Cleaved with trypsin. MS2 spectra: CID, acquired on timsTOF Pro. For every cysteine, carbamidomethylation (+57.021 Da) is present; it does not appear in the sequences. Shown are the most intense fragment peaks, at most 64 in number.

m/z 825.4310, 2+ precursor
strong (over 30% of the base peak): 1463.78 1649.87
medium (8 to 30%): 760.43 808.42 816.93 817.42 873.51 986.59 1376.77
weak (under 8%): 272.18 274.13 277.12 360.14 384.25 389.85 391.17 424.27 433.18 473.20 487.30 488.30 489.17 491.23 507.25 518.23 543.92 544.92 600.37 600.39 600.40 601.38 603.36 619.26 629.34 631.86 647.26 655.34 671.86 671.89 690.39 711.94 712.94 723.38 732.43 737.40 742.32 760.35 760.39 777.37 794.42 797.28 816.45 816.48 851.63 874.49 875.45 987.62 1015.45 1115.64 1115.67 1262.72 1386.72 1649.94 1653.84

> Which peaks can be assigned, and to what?
- y2+, 272.18
- int NFE, 391.17
- y4+, 487.30
- y5+, 600.39
- y10++, 631.86
- b5-NH3+, 647.26
- y12-H2O++, 723.38
- b6-NH3+, 760.35
- y6+, 760.43
- b6+, 777.37
- precursor-H2O++, 816.45
- precursor-NH3++, 816.93
- y7+, 873.51
- y8+, 986.59
- y9+, 1115.64
- y10+, 1262.72
- y11+, 1376.77
- y12+, 1463.78
- precursor+, 1649.87

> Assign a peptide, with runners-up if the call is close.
{"WSNFELLCISKPR": 0.99}

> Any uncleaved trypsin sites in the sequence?
It has none.

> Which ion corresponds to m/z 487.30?
That peak, m/z 487.30, is y4+: the last 4 residues (SKPR), charge 1+.